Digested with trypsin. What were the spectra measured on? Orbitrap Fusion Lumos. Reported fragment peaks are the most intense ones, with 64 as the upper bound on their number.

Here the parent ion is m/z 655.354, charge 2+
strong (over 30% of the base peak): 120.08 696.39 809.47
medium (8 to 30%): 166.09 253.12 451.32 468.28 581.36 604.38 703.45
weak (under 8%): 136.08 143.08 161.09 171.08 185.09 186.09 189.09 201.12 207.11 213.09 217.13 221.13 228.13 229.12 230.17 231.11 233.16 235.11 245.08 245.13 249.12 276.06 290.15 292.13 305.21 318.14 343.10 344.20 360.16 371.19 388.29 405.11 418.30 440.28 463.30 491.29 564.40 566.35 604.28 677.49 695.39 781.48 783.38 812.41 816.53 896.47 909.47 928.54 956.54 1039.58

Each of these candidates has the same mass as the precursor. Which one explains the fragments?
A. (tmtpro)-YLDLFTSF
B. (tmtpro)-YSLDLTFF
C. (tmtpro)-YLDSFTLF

(A)
Tally of matched b and y ions: 7 for A, 2 for B and 4 for C.

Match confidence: confident
Matched peaks:
mz,ion
120.08,immonium F
136.08,immonium Y
161.09,internal-TS-CO
166.09,y1
171.08,internal-TS-H2O
189.09,internal-TS
201.12,internal-LD-CO
221.13,internal-FT-CO
229.12,internal-LD
231.11,internal-FT-H2O
235.11,y2-H2O
249.12,internal-FT
253.12,y2
305.21,cleaved tag
440.28,a1
468.28,b1
581.36,b2
696.39,b3
781.48,a4
809.47,b4
928.54,a5
956.54,b5
1039.58,b6-H2O